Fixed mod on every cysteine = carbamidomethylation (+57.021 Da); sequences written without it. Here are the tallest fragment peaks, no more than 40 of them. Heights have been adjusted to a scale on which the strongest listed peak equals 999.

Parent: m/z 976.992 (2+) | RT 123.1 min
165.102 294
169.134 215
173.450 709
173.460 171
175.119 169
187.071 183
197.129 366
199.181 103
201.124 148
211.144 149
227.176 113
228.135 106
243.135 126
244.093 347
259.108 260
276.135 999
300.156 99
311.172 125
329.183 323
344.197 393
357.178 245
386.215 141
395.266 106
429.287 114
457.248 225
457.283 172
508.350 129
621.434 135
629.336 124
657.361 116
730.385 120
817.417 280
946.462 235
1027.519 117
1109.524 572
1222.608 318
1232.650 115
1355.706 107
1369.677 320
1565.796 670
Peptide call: GEGIIEGNVNEALTVYFK
Match confidence: tentative, 50%
Close rivals: something unlisted [tentative, 50%]
Fragment matches:
* 187.071 = b2
* 244.093 = b3
* 329.183 = a4
* 357.178 = b4
* 457.248 = y3
* 657.361 = y5

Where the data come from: Material from Fusobacterium nucleatum subsp. nucleatum ATCC 23726 was analysed. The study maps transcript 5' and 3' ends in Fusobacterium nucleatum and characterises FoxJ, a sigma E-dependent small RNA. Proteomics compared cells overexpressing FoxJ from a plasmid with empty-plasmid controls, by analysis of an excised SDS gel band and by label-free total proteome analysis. The sample: strain: ATCC 23726; material: cells; genome: NZ_CP028109.1. The digest was prepared with trypsin. Run on Orbitrap Fusion, fragmented with HCD.